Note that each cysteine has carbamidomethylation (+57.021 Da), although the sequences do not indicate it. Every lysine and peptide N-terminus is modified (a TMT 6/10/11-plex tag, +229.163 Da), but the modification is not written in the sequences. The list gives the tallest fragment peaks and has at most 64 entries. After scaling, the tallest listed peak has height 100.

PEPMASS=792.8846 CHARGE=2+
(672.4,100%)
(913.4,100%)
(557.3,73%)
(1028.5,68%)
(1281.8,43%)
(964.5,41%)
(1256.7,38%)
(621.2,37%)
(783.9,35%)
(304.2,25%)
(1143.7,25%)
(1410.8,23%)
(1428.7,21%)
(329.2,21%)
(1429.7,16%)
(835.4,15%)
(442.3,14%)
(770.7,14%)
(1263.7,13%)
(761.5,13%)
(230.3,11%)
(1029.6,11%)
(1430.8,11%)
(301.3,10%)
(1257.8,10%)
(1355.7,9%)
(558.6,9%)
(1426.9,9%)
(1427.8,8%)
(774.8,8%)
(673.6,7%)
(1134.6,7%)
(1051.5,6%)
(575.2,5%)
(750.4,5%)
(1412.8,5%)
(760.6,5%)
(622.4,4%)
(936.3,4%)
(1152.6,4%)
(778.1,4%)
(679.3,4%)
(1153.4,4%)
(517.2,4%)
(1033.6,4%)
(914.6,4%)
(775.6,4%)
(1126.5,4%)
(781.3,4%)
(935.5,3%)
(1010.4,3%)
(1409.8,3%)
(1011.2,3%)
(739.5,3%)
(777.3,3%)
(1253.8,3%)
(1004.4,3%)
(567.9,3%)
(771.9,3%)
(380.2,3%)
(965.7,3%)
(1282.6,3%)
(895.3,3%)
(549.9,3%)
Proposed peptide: VIDDYESTEER
Match confidence: 0.99
Formula: C64[13C]4H106N15[15N]O27 | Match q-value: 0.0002 | Protein: Signal recognition particle-docking protein FtsY (PAPYR_7225, A0ABQ8UGN3) | Neutral mass: 1583.755 Da | Residues the ladder does not order: none
Peak labels: 672.4 (b4); 913.4 (y7); 557.3 (b3); 1028.5 (y8); 1281.8 (b9); 964.5 (b6); 1256.7 (y10); 621.2 (y5); 783.9 (parent-18(2+)); 304.2 (y2); 1410.8 (b10); 329.2 (b1); 835.4 (b5); 442.3 (b2); 1263.7 (b9-18); 1029.6 (y8 iso1); 301.3 (a1); 1257.8 (y10 iso1); 673.6 (b4 iso1); 1134.6 (b8-18); 1051.5 (b7); 750.4 (y6); 622.4 (y5 iso1); 1152.6 (b8); 517.2 (y4-17); 1033.6 (b7-18); 1126.5 (y9-17); 1010.4 (y8-18); 1282.6 (b9 iso1)

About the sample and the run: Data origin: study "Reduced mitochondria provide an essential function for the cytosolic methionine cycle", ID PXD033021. Source species: Paratrimastix pyriformis. Protein cleavage by trypsin. Fragmentation was carried out by CID, with Orbitrap Fusion as the instrument. Fragments were measured at unit resolution, so match them within 0.5 m/z.